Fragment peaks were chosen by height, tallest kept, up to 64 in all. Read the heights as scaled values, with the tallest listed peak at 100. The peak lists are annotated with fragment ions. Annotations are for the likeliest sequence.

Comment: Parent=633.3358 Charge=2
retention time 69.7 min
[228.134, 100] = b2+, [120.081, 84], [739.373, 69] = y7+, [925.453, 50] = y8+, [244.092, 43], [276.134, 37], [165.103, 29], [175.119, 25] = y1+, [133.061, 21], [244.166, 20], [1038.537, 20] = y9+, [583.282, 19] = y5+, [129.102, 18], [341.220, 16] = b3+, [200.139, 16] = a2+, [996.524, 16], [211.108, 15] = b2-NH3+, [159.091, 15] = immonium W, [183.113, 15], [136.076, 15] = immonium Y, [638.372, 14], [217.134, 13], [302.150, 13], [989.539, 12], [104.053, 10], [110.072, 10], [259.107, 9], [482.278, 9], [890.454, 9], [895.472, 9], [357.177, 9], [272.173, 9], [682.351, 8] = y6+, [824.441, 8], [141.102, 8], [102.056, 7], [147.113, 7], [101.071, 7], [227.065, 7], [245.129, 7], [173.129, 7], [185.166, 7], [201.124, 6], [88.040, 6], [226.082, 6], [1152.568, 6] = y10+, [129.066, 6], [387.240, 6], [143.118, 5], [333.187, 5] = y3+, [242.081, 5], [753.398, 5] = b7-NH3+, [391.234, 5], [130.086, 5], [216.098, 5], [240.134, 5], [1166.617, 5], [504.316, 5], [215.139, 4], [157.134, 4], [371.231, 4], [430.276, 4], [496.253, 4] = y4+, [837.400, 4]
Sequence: LNLWGVSYGTR (0.99)
Mods: none
Elemental formula: C58H88N16O16
Calculated mass: 1264.6564 Da
Error: +0.5 ppm
Intensity explained: 41%
Bond coverage: 9 of 10
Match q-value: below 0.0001
Residues whose order the peaks leave open: G9-T10

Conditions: Species of origin: Myxococcus xanthus DK 1622. Recorded for this sample: strain: DK1622 derivative. Enzymatic digestion was performed using trypsin. The mass spectrometer used for acquisition was Q Exactive.